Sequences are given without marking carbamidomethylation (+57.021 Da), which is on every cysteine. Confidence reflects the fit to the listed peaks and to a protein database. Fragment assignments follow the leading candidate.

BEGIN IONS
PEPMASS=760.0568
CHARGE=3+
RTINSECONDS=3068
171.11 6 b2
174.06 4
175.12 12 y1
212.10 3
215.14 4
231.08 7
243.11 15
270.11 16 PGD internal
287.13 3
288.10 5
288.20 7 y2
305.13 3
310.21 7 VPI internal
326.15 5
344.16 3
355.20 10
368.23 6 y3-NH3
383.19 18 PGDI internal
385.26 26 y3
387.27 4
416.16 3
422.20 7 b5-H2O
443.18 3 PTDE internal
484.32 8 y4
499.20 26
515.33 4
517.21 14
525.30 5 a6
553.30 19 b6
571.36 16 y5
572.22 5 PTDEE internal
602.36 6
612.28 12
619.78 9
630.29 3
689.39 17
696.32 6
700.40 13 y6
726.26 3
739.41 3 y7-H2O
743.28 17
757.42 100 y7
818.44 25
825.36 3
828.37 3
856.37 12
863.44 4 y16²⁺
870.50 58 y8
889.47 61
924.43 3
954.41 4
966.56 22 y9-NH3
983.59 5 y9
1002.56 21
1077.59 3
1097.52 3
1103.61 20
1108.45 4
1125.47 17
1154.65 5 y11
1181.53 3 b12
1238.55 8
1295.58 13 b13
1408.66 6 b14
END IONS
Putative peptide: VAPGDIPTDEEGNIIGESVPIR
Probability: 99%
Runners-up: none found
PTMs: none | Formula: C98H160N26O36 | Error: -0.1 ppm | Share of listed intensity explained: 51% | Backbone bonds with an ion: 13 of 21 | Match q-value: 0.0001 | Protein: DNA-directed RNA polymerase subunit beta (rpoB, P77965) | Residues: 472-493 | Taxon: Synechocystis sp. | Precursor neutral mass: 2277.149 Da

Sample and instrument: Biological source: Synechocystis sp. PCC 6803 substr. GT-I. Experimental condition: strain: PCC 6803 substrain GT-I; material: cells; medium: BG-11; setting: turbidostat photobioreactor, artificial day-night light regime, 7% CO2. Enzyme: trypsin. Note that the data were acquired on Q Exactive HF with HCD fragmentation.